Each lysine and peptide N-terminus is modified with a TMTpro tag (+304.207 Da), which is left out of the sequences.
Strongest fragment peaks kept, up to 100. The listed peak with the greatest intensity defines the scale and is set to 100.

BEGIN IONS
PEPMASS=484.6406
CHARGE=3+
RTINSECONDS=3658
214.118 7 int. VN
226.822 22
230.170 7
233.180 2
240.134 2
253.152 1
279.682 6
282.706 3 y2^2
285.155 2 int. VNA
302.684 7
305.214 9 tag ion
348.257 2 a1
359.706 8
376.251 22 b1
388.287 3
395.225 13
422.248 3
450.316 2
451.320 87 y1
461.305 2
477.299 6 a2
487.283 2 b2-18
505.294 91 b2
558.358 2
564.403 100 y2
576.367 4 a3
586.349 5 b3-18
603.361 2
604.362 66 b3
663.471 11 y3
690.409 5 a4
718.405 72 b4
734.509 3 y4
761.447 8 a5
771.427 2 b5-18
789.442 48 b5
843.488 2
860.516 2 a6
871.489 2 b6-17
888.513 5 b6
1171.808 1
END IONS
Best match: AEVNAVLK
Estimated probability: 99%
Alternative assignments: nothing close
Mods: only the fixed ones | Monoisotopic mass: 1450.9005 Da | Matched intensity: 87% | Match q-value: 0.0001 | Protein match: Chemotaxis protein (B9G79_06760, A0A1Z3N797) | Position in protein: 87-94 | Measured neutral mass: 1450.900 Da | Order not fixed by the main ion series: none

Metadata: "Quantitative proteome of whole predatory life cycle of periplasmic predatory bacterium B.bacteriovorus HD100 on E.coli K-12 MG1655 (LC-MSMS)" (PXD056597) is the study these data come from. The sample analysed here came from Bdellovibrio bacteriovorus HD100. Conditions of this sample: strain: HD100 and K-12 MG1655; material: cell pellet; genotype: wild type; medium: Ca/HEPES buffer. The protein sample was treated with trypsin for digestion. The mass spectrometer used for acquisition was Orbitrap Fusion Lumos.